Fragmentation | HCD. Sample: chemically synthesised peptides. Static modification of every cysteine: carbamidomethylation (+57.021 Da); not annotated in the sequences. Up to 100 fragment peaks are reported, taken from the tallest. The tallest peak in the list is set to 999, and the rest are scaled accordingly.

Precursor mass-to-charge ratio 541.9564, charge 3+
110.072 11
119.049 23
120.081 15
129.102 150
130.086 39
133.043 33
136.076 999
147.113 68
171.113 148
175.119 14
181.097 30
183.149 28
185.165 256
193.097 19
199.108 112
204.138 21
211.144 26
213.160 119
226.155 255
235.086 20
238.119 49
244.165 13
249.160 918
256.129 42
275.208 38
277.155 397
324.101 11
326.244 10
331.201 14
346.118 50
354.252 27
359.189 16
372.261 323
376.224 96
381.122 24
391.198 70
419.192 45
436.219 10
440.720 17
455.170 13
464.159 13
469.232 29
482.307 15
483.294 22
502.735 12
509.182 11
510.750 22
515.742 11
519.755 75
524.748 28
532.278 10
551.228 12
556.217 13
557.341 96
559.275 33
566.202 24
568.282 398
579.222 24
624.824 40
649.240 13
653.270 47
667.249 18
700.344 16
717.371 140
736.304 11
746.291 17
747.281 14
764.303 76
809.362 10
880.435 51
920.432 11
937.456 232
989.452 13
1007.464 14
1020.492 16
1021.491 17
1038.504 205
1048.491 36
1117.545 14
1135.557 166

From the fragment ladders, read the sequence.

The precursor's neutral mass is 1622.847 Da, given m/z 541.9564 and charge 3+.

y series | from C-terminus | start H2O + H+ (19.018):
y1 147.113: +128.095 = K
y2 275.208: +128.095 = K
y3 372.261: +97.053 = P
y5 557.341: +185.080 = a gap that could be A + N, or G + Q
y6 717.371: +160.030 = C(+57.02)
y7 880.435: +163.064 = Y
y8 937.456: +57.021 = G
y9 1038.504: +101.048 = T
y10 1135.557: +97.053 = P
Remaining mass between the last y ion and MH+: 488.30 = a gap, not read here

The b-ion series, read from the N-terminus, with a start of 1.007 (one proton):
b2 277.155: +276.148 = a gap that could be L/I + Y
b3 376.224: +99.069 = V

The complement of y 1135.557 lies 113.08 from b 376.224: L/I

From these steps alone: {276.148}VLPTGYC{185.080}PKK. I and L are not distinguished.

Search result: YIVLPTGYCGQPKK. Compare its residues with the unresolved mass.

Gap 276.148 -> YI (276.147)
Gap 185.080 -> GQ (185.080)
The whole peptide comes to 1622.849 Da, against 1622.847 measured.

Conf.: confident, 99%
What each peak is: 129.102 y1-H2O+, 130.086 y1-NH3+, 133.043 imm C(cam), 136.076 imm Y, 147.113 y1+, 171.113 internal PT-CO, 181.097 internal PT-H2O, 183.149 internal LP-CO, 185.165 internal IV-CO, 199.108 internal PT, 211.144 internal LP, 213.160 internal IV, 226.155 internal PK, 238.119 internal PTG-H2O, 249.160 a2+, 256.129 internal PTG, 275.208 y2+, 277.155 b2+, 324.101 internal YC, 326.244 internal IVL, 346.118 internal CGQ, 354.252 y3-H2O+, 359.189 y6++, 372.261 y3+, 376.224 b3+, 381.122 internal GYC, 419.192 internal PTGY, 440.720 y7++, 469.232 y8++, 482.307 y4-H2O+, 483.294 y4-NH3+, 509.182 internal YCGQ, 510.750 y9-H2O++, 519.755 y9++, 557.341 y5+, 559.275 y10-H2O++, 568.282 y10++, 579.222 internal PTGYC, 624.824 y11++, 700.344 y6-NH3+, 717.371 y6+, 880.435 y7+, 920.432 y8-NH3+, 937.456 y8+, 1020.492 y9-H2O+, 1021.491 y9-H2O+ iso1, 1038.504 y9+, 1117.545 y10-H2O+, 1135.557 y10+